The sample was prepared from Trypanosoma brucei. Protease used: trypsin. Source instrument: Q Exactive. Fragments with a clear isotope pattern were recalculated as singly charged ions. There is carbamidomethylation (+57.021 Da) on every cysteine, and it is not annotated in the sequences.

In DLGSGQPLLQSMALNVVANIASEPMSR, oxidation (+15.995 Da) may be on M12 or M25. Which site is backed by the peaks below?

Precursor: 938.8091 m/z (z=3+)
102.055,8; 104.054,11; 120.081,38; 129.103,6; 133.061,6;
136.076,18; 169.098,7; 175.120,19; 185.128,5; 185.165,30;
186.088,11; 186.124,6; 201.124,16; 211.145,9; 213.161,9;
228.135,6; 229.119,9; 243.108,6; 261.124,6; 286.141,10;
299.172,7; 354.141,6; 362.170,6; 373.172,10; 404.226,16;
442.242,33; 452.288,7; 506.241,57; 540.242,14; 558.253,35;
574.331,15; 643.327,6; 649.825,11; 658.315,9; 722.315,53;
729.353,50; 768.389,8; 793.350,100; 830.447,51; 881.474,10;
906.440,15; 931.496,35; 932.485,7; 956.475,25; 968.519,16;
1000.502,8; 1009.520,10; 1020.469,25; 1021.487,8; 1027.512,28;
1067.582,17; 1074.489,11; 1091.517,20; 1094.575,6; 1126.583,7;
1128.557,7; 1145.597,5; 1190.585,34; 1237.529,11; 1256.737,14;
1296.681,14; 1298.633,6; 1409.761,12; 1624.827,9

Modified at M25: DLGSGQPLLQSMALNVVANIASEPM(ox)SR. With the modification on M25 there is a fit to y4 at 506.241, y6 at 722.315 and y7 at 793.350; with it on M12 there is not.

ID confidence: 0.99
Ions assigned: E immonium 102.06, M immonium 104.05, y1 175.12, int. AL 185.13, int. GQ 186.09, a2 201.12, int. PL 211.15, int. LN 228.14, b2 229.12, b3 286.14, int. ALN 299.17, b4 373.17, y4-CH4SO 442.24, int. QPLL 452.29, y4 506.24, b6-H2O 540.24, b6 558.25, y6-CH4SO 658.32, y6 722.32, y7-CH4SO 729.35, b8 768.39, y7 793.35, b9 881.47, y8 906.44, y9-CH4SO 956.48, y10-CH4SO 1027.51, y10-NH3 1074.49, y10 1091.52, y11-CH4SO 1126.58, y11 1190.59, b13 1298.63, b16 1624.83